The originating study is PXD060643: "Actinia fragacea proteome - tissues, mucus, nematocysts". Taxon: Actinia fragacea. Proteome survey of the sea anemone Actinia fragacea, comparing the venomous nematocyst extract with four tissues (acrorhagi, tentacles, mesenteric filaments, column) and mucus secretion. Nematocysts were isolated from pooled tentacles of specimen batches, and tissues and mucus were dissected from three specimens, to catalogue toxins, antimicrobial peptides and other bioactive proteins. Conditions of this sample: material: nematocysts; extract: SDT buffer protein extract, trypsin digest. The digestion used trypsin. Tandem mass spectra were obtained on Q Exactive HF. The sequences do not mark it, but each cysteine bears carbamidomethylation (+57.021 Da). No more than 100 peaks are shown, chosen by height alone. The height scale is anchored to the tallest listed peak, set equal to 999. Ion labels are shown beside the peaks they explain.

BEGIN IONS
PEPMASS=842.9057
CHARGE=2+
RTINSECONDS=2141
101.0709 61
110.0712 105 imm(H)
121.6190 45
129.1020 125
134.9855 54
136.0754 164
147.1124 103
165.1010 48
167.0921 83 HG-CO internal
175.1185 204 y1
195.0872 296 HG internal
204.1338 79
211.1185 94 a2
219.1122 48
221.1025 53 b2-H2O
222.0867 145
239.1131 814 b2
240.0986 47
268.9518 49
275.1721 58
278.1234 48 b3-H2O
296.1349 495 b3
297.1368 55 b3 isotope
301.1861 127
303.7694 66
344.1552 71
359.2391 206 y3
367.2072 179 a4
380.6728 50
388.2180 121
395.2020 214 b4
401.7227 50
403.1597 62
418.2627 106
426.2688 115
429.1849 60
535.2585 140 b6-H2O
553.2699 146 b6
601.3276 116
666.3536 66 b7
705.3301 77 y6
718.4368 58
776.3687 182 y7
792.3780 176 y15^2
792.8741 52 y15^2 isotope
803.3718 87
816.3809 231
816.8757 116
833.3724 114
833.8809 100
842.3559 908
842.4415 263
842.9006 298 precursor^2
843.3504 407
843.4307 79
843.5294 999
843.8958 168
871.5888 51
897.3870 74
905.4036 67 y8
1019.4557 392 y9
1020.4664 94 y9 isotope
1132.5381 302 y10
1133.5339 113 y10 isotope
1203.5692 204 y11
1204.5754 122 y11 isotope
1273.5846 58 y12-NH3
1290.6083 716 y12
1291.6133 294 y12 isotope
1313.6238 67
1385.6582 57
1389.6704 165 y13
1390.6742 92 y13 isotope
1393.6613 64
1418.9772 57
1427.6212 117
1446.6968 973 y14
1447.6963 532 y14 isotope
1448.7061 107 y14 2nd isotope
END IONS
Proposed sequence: THGVSAINEAACDIAR (prob. 0.99)
Modifications: only the fixed ones
Elemental formula: C68H113N23O25S
Error: -1.8 ppm
Share of listed intensity explained: 58%
Bonds covered: 12 of 15
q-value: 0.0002
Protein: Betaine--homocysteine S-methyltransferase 1-like (LOC116294619, A0A6P8HSE7)
Order taken from the database: A11-D13, I14-A15